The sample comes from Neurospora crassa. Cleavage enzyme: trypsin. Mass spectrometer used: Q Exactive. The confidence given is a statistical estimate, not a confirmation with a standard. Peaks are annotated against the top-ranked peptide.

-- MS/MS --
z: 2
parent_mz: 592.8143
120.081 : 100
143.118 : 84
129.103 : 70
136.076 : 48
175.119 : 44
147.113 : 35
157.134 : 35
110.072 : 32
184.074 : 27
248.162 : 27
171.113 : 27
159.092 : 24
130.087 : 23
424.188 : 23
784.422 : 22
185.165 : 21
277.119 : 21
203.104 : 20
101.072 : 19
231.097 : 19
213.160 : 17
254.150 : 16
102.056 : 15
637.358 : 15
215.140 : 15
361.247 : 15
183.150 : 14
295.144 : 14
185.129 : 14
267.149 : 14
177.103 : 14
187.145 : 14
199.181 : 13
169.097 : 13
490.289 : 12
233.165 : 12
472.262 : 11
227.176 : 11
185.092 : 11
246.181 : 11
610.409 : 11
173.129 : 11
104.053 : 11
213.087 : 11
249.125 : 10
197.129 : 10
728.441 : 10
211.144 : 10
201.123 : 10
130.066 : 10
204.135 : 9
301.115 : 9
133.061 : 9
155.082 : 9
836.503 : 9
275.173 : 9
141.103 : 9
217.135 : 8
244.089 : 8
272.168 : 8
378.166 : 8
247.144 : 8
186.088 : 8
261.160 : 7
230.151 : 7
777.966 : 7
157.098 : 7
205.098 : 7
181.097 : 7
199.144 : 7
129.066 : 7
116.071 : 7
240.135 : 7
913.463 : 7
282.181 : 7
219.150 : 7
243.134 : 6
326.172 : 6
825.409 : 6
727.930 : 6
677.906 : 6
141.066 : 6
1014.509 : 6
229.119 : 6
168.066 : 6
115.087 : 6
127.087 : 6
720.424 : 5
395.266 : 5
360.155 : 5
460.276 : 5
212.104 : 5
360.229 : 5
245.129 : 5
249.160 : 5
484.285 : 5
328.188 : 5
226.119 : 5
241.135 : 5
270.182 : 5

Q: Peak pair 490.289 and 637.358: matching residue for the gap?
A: The residue matching the gap of 147.069 is phenylalanine (F), residue mass 147.068.

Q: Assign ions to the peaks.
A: 147.113 y1, 248.162 y2, 361.247 y3, 490.289 y4, 637.358 y5, 784.422 y6, 913.463 y7, 1014.509 y8, 171.113 b2, 129.103 y1-18, 130.087 y1-17, 230.151 y2-18, 254.150 b3-18, 143.118 a2, 360.155 internal-TEF-18, 378.166 internal-TEF, 424.188 internal-EFF, 102.056 immonium E, 120.081 immonium F

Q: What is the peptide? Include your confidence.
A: GLTEFFEITK (firm, 99%)